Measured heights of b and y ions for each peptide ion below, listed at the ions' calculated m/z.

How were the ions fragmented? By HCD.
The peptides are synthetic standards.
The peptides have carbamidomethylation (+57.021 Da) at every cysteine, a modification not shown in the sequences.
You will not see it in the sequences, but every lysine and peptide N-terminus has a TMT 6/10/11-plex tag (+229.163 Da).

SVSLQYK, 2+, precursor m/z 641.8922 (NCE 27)
317.20:100 = b_1
376.28:100 = y_1
416.27:100 = b_2
503.30:75 = b_3
539.34:100 = y_2
616.39:75 = b_4
667.40:75 = y_3
744.45:75 = b_5
780.48:50 = y_4
867.51:100 = y_5
907.51:25 = b_6
966.58:50 = y_6

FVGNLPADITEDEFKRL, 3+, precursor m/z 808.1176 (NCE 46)
288.20:6 = y_2
377.24:77 = b_1
396.77:4 = y_4(2+)
461.29:8 = y_5(2+)
476.31:30 = b_2
518.80:2 = y_6(2+)
533.33:42 = b_3
633.85:5 = y_8(2+)
645.46:2 = y_3
647.37:100 = b_4
690.39:5 = y_9(2+)
760.46:26 = b_5
792.53:5 = y_4
831.95:4 = y_12(2+)
888.49:1 = y_13(2+)
921.57:11 = y_5
1036.60:4 = y_6
1043.57:6 = b_8
1165.64:2 = y_7
1266.69:7 = y_8
1379.77:3 = y_9
1662.89:2 = y_12

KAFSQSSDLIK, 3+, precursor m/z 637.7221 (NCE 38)
294.22:6 = b_1(2+)
329.74:11 = b_2(2+)
376.28:51 = y_1
403.27:17 = b_3(2+)
446.79:17 = b_4(2+)
489.36:30 = y_2
510.82:31 = b_5(2+)
554.33:20 = b_6(2+)
587.43:6 = b_1
597.85:9 = b_7(2+)
602.44:29 = y_3
655.36:100 = b_8(2+)
658.47:3 = b_2
711.90:24 = b_9(2+)
717.47:11 = y_4
768.45:9 = b_10(2+)
804.50:14 = y_5
891.53:17 = y_6
1019.59:3 = y_7
1020.62:4 = b_5
1106.63:5 = y_8
1107.66:3 = b_6
1253.69:2 = y_9
1309.72:6 = b_8
1324.73:2 = y_10
1422.80:2 = b_9

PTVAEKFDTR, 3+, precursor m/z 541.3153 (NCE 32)
175.12:3 = y_1
276.17:82 = y_2
428.27:1 = b_2
448.26:2 = y_5(2+)
542.84:4 = b_6(2+)
616.38:2 = b_7(2+)
673.89:100 = b_8(2+)
724.41:2 = b_9(2+)

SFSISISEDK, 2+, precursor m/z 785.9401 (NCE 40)
317.20:62 = b_1
376.28:100 = y_1
464.27:33 = b_2
491.30:19 = y_2
551.30:63 = b_3
620.35:7 = y_3
664.39:23 = b_4
707.38:23 = y_4
751.42:32 = b_5
820.46:8 = y_5
864.50:6 = b_6
907.49:15 = y_6
951.53:4 = b_7
1020.58:3 = y_7
1080.58:2 = b_8
1107.61:4 = y_8
1195.60:6 = b_9
1254.68:2 = y_9

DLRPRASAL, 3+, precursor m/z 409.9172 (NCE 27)
132.10:3 = y_1
307.69:3 = b_3(2+)
345.20:51 = b_1
385.74:13 = y_7(2+)
442.28:100 = y_8(2+)
614.36:4 = y_6

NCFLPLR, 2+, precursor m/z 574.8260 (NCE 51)
175.12:100 = y_1
288.20:4 = y_2
344.21:54 = b_1
385.26:17 = y_3
498.34:4 = y_4
504.24:73 = b_2
645.41:2 = y_5
651.31:22 = b_3
764.40:3 = b_4

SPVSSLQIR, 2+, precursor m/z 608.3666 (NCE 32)
175.12:77 = y_1
288.20:8 = y_2
317.20:100 = b_1
416.26:4 = y_3
450.27:5 = y_8(2+)
600.36:16 = b_4
616.38:5 = y_5
687.39:33 = b_5
703.41:15 = y_6
800.47:28 = b_6
802.48:5 = y_7
899.53:98 = y_8
928.53:45 = b_7
1041.61:18 = b_8

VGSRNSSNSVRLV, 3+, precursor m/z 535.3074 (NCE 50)
118.09:17 = y_1
231.17:36 = y_2
287.19:3 = y_5(2+)
315.20:30 = b_4(2+)
329.24:79 = b_1
372.22:11 = b_5(2+)
386.26:72 = b_2
387.27:44 = y_3
415.74:17 = b_6(2+)
459.25:31 = b_7(2+)
473.29:54 = b_3
486.34:20 = y_4
516.28:100 = b_8(2+)
559.79:54 = b_9(2+)
573.37:37 = y_5
609.33:22 = b_10(2+)
609.83:11 = y_11(2+)
629.39:6 = b_4
638.34:4 = y_12(2+)
687.41:33 = y_6
774.45:28 = y_7
830.47:4 = b_6
861.48:24 = y_8
975.52:15 = y_9
1031.54:6 = b_8

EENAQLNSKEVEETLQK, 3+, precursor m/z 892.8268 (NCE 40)
359.21:52 = b_1
376.28:92 = y_1
488.26:44 = b_2
504.33:48 = y_2
602.30:57 = b_3
617.42:32 = y_3
673.34:46 = b_4
718.47:34 = y_4
736.91:15 = b_9(2+)
781.46:7 = y_9(2+)
801.39:100 = b_5
824.98:8 = y_10(2+)
847.51:28 = y_5
850.96:12 = b_11(2+)
882.00:8 = y_11(2+)
914.48:28 = b_6
915.49:37 = b_12(2+)
938.54:8 = y_12(2+)
976.55:30 = y_6
980.01:17 = b_13(2+)
1002.57:3 = y_13(2+)
1028.52:28 = b_7
1030.53:20 = b_14(2+)
1038.09:5 = y_14(2+)
1075.62:25 = y_7
1087.07:6 = b_15(2+)
1095.11:4 = y_15(2+)
1115.55:12 = b_8
1151.10:6 = b_16(2+)
1159.63:7 = y_16(2+)
1204.66:19 = y_8

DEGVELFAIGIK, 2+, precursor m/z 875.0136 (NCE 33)
345.20:37 = b_1
376.28:83 = y_1
474.24:27 = b_2
489.36:17 = y_2
531.26:25 = b_3
546.38:100 = y_3
630.33:36 = b_4
659.47:36 = y_4
730.50:37 = y_5
759.37:81 = b_5
872.46:55 = b_6
877.57:41 = y_6
990.65:26 = y_7
1019.52:56 = b_7
1090.56:70 = b_8
1119.70:24 = y_8
1203.65:43 = b_9
1260.67:25 = b_10
1275.79:16 = y_10
1373.75:10 = b_11
1404.83:12 = y_11

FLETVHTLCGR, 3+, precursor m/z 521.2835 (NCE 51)
175.12:27 = y_1
232.14:11 = y_2
253.13:2 = y_4(2+)
377.24:100 = b_1
392.17:14 = y_3
490.32:62 = b_2
505.26:16 = y_4
606.30:28 = y_5
619.37:82 = b_3
720.41:23 = b_4
743.36:7 = y_6
819.48:2 = b_5

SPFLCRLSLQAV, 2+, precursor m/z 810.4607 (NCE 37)
118.09:7 = y_1
189.12:6 = y_2
317.20:100 = b_1
414.26:1 = b_2
495.77:14 = b_6(2+)
552.32:3 = b_7(2+)
561.32:20 = b_3
595.83:9 = b_8(2+)
652.37:10 = b_9(2+)
674.41:28 = b_4
716.40:30 = b_10(2+)
751.92:13 = b_11(2+)
786.48:4 = y_7
834.44:8 = b_5
946.51:6 = y_8
1059.60:6 = y_9
1103.62:1 = b_7
1190.66:2 = b_8
1206.67:4 = y_10
1303.72:34 = y_11

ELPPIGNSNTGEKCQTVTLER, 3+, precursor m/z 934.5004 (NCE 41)
175.12:23 = y_1
304.16:3 = y_2
359.21:100 = b_1
417.25:3 = y_3
472.30:47 = b_2
518.29:7 = y_4
569.35:8 = b_3
617.36:3 = y_5
682.38:3 = y_9(2+)
718.41:3 = y_6
775.41:2 = y_11(2+)
779.49:4 = b_5
825.94:2 = y_12(2+)
836.51:2 = b_6
846.47:4 = y_7
926.48:1 = y_14(2+)
950.55:1 = b_7
1006.50:3 = y_8
1012.01:2 = y_16(2+)
1117.08:4 = y_18(2+)
1165.60:4 = y_19(2+)
1363.76:1 = y_9